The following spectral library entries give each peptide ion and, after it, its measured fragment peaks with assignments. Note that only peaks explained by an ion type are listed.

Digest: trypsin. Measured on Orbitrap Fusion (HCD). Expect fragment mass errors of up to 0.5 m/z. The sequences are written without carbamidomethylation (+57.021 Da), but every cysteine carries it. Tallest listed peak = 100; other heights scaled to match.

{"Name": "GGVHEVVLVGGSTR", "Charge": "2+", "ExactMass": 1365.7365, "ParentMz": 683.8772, "peak_mz": [186.12, 333.16, 351.17, 352.19, 420.20, 452.21, 463.19, 477.23, 478.25, 480.22, 481.19, 576.31, 577.33, 579.26, 580.30, 626.85, 674.83, 678.34, 679.32, 689.38, 690.35, 788.43, 789.41, 791.38, 887.50, 888.47, 890.43, 1016.52, 1017.51, 1153.58, 1154.54], "RelativeIntensity": [16, 18, 25, 7, 5, 5, 7, 28, 6, 36, 6, 27, 100, 25, 6, 9, 10, 15, 8, 35, 10, 58, 22, 10, 60, 26, 9, 66, 35, 25, 15], "annotation": ["a3", "b4-18", "b4", "b4 isotope", "y4", "a5", "b5-17", "y5", "y5 isotope", "b5", "b5 isotope", "y6", "y11^2+", "b6", "b6 isotope", "y12^2+", "p-18^2+", "b7", "b7 isotope", "y7", "y7 isotope", "y8", "y8 isotope", "b8", "y9", "y9 isotope", "b9", "y10", "y10 isotope", "y11", "y11 isotope"]}
Match confidence: 99%

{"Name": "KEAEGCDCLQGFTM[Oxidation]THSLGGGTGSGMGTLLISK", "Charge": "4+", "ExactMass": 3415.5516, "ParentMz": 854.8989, "peak_mz": [129.09, 234.13, 347.21, 460.25, 532.21, 573.28, 674.40, 731.44, 732.46, 790.33, 822.43, 837.40, 862.48, 919.54, 950.28, 951.26, 1006.49, 1011.52, 1041.93, 1063.41, 1064.56, 1070.44, 1098.47, 1113.46, 1127.41, 1177.90], "RelativeIntensity": [29, 34, 29, 21, 26, 27, 18, 100, 56, 27, 23, 23, 18, 36, 30, 17, 21, 17, 44, 48, 21, 20, 21, 34, 30, 18], "annotation": ["y1-18", "y2", "y3", "y4", "b9^2+ or y11^2+", "y5", "y6", "y7", "y7 isotope", "b7", "b14^2+", "y18^2+", "y8", "y9", "b8", "b8 isotope", "y10", "y21^2+", "b18^2+", "b9", "b9 isotope", "b19^2+", "b20^2+", "y23^2+", "b21^2+", "y24^2+ or b22^2+"]}
Match confidence: 99%